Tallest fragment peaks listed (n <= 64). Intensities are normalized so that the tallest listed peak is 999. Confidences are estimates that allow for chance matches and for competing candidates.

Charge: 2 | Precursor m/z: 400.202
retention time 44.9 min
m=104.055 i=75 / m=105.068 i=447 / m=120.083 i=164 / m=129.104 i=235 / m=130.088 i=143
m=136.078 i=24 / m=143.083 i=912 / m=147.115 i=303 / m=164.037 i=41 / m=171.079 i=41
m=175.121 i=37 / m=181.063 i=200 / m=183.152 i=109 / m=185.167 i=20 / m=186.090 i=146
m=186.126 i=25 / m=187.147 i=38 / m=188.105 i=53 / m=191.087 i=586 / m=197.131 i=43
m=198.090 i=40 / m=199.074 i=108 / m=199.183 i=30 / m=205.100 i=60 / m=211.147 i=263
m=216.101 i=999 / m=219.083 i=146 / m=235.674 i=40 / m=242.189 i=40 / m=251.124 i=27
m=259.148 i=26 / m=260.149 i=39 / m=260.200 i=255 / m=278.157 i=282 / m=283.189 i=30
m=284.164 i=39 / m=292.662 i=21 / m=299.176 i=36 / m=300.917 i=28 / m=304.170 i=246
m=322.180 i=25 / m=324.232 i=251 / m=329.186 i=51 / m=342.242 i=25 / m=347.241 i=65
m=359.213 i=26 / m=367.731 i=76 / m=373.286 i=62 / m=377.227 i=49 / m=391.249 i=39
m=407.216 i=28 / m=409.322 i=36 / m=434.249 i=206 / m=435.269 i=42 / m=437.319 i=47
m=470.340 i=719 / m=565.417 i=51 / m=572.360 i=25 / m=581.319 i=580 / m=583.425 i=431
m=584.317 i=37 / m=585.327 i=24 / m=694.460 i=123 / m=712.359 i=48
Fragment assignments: 147.115 is y1; 278.157 is y2; 377.227 is y3; 434.249 is y4; 581.319 is y5; 712.359 is y6; 219.083 is b2; 129.104 is y1-H2O; 130.088 is y1-NH3; 191.087 is a2; 304.170 is FGV internal; 104.055 is Imm-M; 120.083 is Imm-F
Candidate peptides: {"SMFGVMK": "99%"}
PTMs: none; Chemical formula: C35H58N8O9S2; Precursor neutral mass: 798.389 Da; Order not shown by the fragments: none

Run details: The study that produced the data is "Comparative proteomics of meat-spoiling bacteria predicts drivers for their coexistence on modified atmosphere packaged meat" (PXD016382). Conditions of this sample: material: bacterial cells; medium: meat simulation medium; time: exponential growth phase. Proteins were proteolysed with trypsin. Instrument and fragmentation method: Q Exactive HF-X, HCD.